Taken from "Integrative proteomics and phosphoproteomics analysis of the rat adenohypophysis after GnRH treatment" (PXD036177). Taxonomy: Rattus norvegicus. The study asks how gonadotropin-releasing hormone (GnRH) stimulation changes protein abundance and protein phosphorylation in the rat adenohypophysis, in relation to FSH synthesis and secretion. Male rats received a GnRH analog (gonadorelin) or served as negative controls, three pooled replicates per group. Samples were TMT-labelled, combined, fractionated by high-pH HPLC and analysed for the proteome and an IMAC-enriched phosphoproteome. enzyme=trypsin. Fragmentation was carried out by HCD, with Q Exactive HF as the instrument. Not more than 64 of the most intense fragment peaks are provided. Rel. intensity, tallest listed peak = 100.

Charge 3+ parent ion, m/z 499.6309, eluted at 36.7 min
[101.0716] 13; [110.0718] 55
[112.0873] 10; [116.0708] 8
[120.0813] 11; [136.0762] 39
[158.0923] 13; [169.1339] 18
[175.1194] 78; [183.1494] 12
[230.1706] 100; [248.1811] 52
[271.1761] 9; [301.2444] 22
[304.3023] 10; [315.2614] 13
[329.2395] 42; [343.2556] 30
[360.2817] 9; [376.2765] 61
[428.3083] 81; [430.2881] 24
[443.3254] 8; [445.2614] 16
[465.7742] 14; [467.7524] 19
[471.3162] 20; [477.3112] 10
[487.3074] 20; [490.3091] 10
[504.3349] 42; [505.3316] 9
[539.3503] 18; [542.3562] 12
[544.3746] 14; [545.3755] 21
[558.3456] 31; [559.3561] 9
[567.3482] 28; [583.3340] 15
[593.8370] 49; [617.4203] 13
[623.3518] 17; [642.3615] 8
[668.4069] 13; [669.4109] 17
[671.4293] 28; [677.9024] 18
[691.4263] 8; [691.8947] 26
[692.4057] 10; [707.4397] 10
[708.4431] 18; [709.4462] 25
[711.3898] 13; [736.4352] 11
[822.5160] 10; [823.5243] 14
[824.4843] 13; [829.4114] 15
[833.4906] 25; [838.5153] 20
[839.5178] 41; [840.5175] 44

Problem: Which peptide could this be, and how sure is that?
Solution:
  (+229.16)-LSHPPLFTTVR (firm, 99%)

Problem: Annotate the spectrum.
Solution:
110.0718  immonium H
112.0873  immonium R-17
120.0813  immonium F
158.0923  y(1)-17
175.1194  y(1)
230.1706  intact tag
315.2614  a(1)
343.2556  b(1)
430.2881  b(2)
465.7742  y(8)^2
539.3503  a(3)
567.3482  b(3)
623.3518  y(5)
736.4352  y(6)
833.4906  y(7)

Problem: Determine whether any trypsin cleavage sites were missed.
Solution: It has none.

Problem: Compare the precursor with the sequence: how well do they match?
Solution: Computed m/z 499.6311, giving -0.3 ppm error.